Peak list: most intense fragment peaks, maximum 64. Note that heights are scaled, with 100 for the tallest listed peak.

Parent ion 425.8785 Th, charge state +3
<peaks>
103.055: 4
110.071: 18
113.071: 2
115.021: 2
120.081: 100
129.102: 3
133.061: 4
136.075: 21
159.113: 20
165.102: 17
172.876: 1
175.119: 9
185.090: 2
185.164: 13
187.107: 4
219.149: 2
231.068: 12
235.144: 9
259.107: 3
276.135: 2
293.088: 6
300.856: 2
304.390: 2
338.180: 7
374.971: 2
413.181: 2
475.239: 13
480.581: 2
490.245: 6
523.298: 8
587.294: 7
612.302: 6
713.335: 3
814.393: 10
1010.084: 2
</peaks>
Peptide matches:
#1 FQSVTTHHYR (99%)
Modifications: none
Chemical formula: C57H82N18O16
Precursor mass error: -1.5 ppm
Matched intensity: 67%
Bonds covered: 7 of 9
Order not fixed by the main ion series: F1-Q2, S3-V4
Peak annotations: 120.081 imm F; 136.075 imm Y; 159.113 int(SV-28); 110.071 imm H; 475.239 y3; 814.393 y6; 175.119 y1; 338.180 y2; 612.302 y4; 187.107 int(SV); 713.335 y5; 259.107 b2-17; 276.135 b2

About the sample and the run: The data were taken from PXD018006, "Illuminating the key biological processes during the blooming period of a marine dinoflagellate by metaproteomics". The sample was taken from Prorocentrum donghaiense. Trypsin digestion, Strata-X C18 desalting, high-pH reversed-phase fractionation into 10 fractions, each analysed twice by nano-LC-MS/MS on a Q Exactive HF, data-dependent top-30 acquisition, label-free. Experimental condition: material: cells (field phytoplankton); setting: coastal sea, dinoflagellate bloom area; extract: tryptic peptides, high-pH reversed-phase fraction. The proteins underwent trypsin digestion. Acquisition: HCD on Q Exactive HF.